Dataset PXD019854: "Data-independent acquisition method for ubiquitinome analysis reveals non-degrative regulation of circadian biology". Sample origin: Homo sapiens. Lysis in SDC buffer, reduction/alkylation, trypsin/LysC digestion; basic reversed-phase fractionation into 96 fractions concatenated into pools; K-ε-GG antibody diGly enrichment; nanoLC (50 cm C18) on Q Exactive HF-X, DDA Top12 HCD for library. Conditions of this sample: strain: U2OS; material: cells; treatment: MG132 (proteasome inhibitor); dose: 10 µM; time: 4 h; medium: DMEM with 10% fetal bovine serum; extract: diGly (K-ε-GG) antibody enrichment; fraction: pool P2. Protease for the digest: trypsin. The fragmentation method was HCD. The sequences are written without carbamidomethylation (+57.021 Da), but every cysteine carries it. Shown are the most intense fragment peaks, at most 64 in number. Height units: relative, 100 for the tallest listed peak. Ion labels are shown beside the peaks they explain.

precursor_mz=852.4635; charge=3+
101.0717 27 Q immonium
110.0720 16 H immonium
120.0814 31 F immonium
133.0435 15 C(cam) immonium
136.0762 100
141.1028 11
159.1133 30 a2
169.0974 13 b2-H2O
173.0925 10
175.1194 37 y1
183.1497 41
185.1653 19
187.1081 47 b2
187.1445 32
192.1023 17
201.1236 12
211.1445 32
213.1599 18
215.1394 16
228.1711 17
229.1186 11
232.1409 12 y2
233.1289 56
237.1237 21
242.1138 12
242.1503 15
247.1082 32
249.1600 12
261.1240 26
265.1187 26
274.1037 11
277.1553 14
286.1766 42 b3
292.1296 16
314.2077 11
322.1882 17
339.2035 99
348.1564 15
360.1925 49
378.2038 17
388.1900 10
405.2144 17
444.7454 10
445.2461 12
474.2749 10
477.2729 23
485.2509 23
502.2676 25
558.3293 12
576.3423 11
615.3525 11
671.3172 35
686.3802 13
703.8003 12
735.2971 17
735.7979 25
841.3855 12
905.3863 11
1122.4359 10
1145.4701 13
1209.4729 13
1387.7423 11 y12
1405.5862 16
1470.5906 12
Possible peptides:
1) SVVLFGVETHVCIQQTALELVGR | uncertain
Probably co-isolated: YTIVVSATASDAAPLQYLAPYSGCSM(+15.99)GEYFR (4+), giving b2 265.12, y2 322.19, b3 378.20, b4 477.27, y3 485.25, b5 576.34, y5 671.32, y7 905.39, y9 1122.44, y10 1209.47